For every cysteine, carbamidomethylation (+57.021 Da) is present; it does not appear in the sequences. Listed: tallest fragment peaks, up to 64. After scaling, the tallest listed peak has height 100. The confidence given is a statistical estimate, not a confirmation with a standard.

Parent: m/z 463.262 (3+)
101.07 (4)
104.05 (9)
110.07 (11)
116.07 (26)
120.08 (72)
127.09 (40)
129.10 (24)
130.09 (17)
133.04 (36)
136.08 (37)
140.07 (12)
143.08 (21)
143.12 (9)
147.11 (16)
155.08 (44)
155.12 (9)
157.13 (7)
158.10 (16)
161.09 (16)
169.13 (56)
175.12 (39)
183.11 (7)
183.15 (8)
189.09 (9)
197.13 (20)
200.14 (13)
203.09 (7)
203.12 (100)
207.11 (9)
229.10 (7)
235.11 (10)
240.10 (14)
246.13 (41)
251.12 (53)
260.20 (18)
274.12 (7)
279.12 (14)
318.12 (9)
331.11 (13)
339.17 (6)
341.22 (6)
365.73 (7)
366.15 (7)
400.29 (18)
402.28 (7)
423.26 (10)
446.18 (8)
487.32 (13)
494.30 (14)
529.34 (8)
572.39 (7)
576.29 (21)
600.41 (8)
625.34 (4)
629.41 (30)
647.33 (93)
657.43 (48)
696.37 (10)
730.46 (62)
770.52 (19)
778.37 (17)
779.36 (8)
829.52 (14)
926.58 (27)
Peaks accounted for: 133.04 C(cam) immonium; 161.09 a2; 175.12 y1; 189.09 b2; 331.11 b3-H2O; 365.73 y7^2; 402.28 y3; 572.39 y5; 629.41 y6; 730.46 y7; 829.52 y8; 926.58 y9
ID: STCLPVTGGIVKR - very high, 99%
Molecular formula: C59H106N18O18S
Theoretical neutral mass: 1386.7653 Da
Source protein: Glutamate synthase [NADH] (en(am)-2, V5IN94)
Residues: 2092-2104
Taxon: Neurospora crassa
Precursor neutral mass: 1386.764 Da

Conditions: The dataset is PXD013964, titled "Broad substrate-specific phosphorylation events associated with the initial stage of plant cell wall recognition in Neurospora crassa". Taxonomy: Neurospora crassa. Experimental condition: strain: FGSC 2489; genotype: wild type; medium: Vogel's salts, pre-grown on 2% sucrose; treatment: cellobiose; dose: 0.5%; time: 2 minute. The sample was digested using trypsin. Measured on Q Exactive.